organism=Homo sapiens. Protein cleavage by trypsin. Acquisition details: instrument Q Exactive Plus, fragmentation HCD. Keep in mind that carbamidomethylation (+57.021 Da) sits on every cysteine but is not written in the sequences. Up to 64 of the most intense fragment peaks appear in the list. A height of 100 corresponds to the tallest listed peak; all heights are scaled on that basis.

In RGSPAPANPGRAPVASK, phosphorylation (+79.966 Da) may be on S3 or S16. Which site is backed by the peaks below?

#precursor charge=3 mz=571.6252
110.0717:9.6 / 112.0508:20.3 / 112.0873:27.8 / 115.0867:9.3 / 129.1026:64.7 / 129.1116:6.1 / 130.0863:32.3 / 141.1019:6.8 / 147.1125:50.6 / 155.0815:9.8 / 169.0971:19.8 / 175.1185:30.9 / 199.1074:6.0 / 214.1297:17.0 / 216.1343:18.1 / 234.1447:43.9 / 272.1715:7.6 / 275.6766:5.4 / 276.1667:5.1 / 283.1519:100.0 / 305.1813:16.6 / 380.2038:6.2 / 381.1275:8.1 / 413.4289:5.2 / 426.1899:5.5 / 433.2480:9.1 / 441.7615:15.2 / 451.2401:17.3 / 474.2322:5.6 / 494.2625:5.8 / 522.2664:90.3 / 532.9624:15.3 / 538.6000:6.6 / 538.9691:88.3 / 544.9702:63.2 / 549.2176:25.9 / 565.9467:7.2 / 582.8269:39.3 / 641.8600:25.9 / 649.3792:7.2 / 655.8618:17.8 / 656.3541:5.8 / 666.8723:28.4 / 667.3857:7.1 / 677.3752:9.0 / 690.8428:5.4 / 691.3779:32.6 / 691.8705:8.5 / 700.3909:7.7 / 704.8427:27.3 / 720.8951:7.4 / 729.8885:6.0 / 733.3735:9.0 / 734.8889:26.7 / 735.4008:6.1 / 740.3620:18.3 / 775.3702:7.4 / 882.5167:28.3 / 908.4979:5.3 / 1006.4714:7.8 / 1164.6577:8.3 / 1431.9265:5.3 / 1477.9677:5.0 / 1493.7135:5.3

The modification sits at S3, so the peptide is RGS(ph)PAPANPGRAPVASK. Fits S3, not S16: y2 at 234.1447, y12²⁺ at 582.8269 and y14²⁺ at 666.8723.

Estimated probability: 99%
Fragment annotation:
147.11	y1
234.14	y2
305.18	y3
882.52	y9
441.76	y9²⁺
1164.66	y12
582.83	y12²⁺
666.87	y14²⁺
214.13	b2
381.13	b3
549.22	b5
704.84	b14²⁺
740.36	b15²⁺
129.10	y1-H2O
130.09	y1-NH3
216.13	y2-H2O
433.25	y9-NH3²⁺
729.89	y16-H3PO4²⁺
283.15	b3-H3PO4
380.20	b4-H3PO4
451.24	b5-H3PO4
733.37	b8-H3PO4
655.86	b14-H3PO4²⁺
691.38	b15-H3PO4²⁺
734.89	b16-H3PO4²⁺
775.37	b16-NH3²⁺
129.11	a1
538.97	precursor-H3PO4³⁺
565.95	precursor-NH3³⁺
141.10	PA-CO internal
155.08	PG internal
169.10	PA internal
112.09	imm(R-NH3)